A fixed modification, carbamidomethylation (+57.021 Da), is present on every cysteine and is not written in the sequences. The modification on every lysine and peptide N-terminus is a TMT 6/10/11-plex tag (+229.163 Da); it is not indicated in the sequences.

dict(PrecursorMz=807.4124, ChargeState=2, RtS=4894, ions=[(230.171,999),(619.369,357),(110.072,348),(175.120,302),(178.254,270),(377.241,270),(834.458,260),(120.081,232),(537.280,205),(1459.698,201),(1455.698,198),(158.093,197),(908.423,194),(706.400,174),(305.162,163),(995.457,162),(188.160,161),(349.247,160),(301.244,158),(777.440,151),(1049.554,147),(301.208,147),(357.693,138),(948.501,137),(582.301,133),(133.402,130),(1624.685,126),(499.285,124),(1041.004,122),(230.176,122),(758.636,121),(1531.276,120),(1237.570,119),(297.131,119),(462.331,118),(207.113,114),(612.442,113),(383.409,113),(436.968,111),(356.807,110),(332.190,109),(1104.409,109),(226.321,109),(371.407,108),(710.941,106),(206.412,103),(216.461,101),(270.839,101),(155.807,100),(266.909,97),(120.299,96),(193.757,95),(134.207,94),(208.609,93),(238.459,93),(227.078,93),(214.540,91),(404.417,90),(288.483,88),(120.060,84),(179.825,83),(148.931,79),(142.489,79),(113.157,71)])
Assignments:
175.120,y1
537.280,y4
908.423,y8
995.457,y9
377.241,b1
619.369,b3
706.400,b4
777.440,b5
834.458,b6
948.501,b7
158.093,y1-17
305.162,y2-17
349.247,a1
462.331,a2
120.081,immonium F
230.171,tag ion
Proposed sequence: FLESAGNEQSFR
Match confidence: firm
Next best: none
Molecular formula: C68[13C]4H109N18[15N]O23; Theoretical neutral mass: 1612.8048 Da; Precursor error: +3.4 ppm; Bond coverage: 8 of 11

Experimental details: The sample under study is from Desulfitobacterium hafniense DCB-2. Experimental condition: strain: DCB-2; material: cells; extract: OFF-Gel peptide fraction; fraction: 02. The protease used was trypsin. Fragment spectra were generated by HCD and measured on Orbitrap Fusion Lumos.